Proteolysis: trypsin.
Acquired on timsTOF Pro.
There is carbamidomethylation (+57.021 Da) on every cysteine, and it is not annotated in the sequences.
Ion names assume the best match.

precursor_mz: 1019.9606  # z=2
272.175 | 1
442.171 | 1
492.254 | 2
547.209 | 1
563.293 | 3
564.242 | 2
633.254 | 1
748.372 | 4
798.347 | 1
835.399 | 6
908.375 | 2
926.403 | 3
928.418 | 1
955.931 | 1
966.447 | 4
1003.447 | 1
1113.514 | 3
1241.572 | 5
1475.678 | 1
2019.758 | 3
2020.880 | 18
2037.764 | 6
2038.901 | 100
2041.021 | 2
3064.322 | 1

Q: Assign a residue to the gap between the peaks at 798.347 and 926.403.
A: The two peaks differ by 128.056; this matches glutamine (Q), residue mass 128.059.

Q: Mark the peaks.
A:
272.18,y2+ +PR
492.25,y4+ +GY
563.29,y5+ +A
748.37,y7+ +GQ
835.40,y8+ +S
966.45,y9+ +M
1113.51,y10+ +F
1241.57,y11+ +Q
1475.68,y13+ +SF
955.93,y18++
564.24,b6+
798.35,b8+ +SF
926.40,b9+ +Q
547.21,b6-NH3+
633.25,b7-H2O+
2038.90,p+

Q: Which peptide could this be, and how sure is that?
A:
#1 QGFSGSSFQFMSGQAGYPR [0.99]

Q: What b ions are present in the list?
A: b6, b8 and b9.

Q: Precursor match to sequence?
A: Error in ppm: +3.1 (calculated m/z 1019.9574).

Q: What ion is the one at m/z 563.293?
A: The identity of the m/z 563.293 peak is y5+: the last 5 residues (AGYPR), charge 1+.

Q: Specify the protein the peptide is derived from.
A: Inter-alpha-trypsin inhibitor heavy chain H3 isoform X1 (LOC106583443, A0A1S3P657, Salmo salar), residues 602 to 620.